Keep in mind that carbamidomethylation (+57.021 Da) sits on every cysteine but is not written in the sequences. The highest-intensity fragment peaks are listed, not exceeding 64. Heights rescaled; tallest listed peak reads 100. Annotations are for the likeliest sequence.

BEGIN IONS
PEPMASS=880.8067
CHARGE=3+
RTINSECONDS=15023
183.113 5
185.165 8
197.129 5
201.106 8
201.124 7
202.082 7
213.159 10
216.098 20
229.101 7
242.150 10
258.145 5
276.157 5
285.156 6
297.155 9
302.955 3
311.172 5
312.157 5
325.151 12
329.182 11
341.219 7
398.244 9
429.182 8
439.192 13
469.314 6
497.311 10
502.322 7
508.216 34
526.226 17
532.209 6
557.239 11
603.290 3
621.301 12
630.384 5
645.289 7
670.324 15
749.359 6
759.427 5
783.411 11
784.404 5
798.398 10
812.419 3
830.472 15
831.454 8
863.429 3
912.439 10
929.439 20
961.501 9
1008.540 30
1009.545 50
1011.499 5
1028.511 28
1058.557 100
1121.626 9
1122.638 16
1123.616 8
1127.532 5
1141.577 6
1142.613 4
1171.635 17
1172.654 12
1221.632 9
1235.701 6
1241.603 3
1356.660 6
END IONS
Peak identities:
y2 276.157
y4 502.322
y5 630.384
y6 759.427
y7 830.472
y8 961.501
y9 1058.557
y10 1171.635
b2 213.159
b3 341.219
b4 398.244
b5 497.311
b8 798.398
b9 929.439
b10 1028.511
b11 1141.577
b13 1356.660
y2-H2O 258.145
b10-NH3 1011.499
a2 185.165
a5 469.314
int QGV 285.156
int LSQ-H2O 311.172
int LSQ 329.182
int PMAE 429.182
int PMAEQ 557.239
int PMAEQL 670.324
Call: VLQGVN(deam)GEMVLSQLLPMAEQLLEK
Probability correct: 99%
Chemical formula: C116H198N28O37S2; Theoretical neutral mass: 2639.3914 Da; Matched intensity: 47%; Backbone bonds with an ion: 17 of 23; Measured neutral mass: 2639.398 Da

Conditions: The sample was obtained from Homo sapiens. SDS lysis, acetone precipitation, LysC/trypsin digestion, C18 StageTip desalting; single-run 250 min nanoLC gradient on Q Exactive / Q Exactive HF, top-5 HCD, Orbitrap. Conditions of this sample: material: cell line; strain: OVCAR3. Cleavage enzyme: trypsin. Precursors were fragmented using HCD.